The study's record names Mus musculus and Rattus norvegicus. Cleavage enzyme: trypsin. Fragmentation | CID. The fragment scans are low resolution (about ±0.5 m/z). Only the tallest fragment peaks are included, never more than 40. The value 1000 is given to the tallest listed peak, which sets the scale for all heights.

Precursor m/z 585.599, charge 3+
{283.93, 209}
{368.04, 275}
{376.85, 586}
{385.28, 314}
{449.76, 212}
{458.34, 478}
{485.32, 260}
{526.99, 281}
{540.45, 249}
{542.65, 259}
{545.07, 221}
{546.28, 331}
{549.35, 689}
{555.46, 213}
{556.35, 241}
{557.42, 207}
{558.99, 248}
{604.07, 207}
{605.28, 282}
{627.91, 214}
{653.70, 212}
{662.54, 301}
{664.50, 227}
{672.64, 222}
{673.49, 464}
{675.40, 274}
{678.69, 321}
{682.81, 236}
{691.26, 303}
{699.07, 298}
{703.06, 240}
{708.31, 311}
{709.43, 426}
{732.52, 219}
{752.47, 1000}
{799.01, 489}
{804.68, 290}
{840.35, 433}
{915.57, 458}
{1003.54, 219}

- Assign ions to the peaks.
  752.47 [y5], 549.35 [y4-NH3], 376.85 [y5 2+], 799.01 [y12 2+], 458.34 [y6 2+], 915.57 [y6], 840.35 [b8], 709.43 [b7], 546.28 [b6], 385.28 [y3-H2O], 662.54 [y9 2+], 605.28 [y8 2+], 1003.54 [b9], 283.93 [y4 2+]

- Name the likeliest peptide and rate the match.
  ASSSVNYMYWYQQK
Confidence: 99%
Not ruled out: nothing close

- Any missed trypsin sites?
  None.

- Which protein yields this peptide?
  Immunoglobulin kappa variable 4-50 (Igkv4-50, A0A0B4J1J0, Mus musculus), residues 47 to 60.

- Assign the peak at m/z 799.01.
  The identity of the m/z 799.01 peak is y12 2+: the last 12 residues (SSVNYMYWYQQK), charge 2+.

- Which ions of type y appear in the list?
  y4, y5, y6, y8, y9 and y12.